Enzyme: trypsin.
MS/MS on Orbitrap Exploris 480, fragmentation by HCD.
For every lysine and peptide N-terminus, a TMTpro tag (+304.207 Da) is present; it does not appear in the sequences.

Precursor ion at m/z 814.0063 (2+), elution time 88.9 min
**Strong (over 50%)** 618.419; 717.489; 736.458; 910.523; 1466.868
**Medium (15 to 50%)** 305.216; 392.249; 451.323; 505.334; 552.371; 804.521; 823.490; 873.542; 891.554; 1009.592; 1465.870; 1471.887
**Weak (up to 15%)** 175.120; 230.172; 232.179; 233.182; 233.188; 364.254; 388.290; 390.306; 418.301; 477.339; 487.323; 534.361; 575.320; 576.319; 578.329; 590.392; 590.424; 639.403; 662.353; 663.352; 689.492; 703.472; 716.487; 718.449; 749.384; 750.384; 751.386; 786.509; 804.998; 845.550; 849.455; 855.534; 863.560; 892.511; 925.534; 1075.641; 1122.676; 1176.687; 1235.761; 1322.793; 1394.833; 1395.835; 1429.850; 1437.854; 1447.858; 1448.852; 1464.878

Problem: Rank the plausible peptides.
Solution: SLLVSSPSTK - 0.99

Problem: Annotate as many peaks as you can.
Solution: 451.323: y1; 552.371: y2; 639.403: y3; 736.458: y4; 823.490: y5; 910.523: y6; 1009.592: y7; 1122.676: y8; 1235.761: y9; 392.249: b1; 505.334: b2; 618.419: b3; 717.489: b4; 804.521: b5; 891.554: b6; 1075.641: b8; 1176.687: b9; 534.361: y2-H2O; 718.449: y4-H2O; 892.511: y6-H2O; 487.323: b2-H2O; 786.509: b5-H2O; 873.542: b6-H2O; 364.254: a1; 477.339: a2; 590.424: a3; 689.492: a4; 863.560: a6; 804.998: precursor-H2O²⁺; 305.216: whole tag

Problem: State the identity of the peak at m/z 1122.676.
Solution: m/z 1122.676: y8, the last 8 residues (LVSSPSTK), charge 1+.

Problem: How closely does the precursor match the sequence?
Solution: The theoretical value, m/z 813.9997, yields a relative error of +8.1 ppm.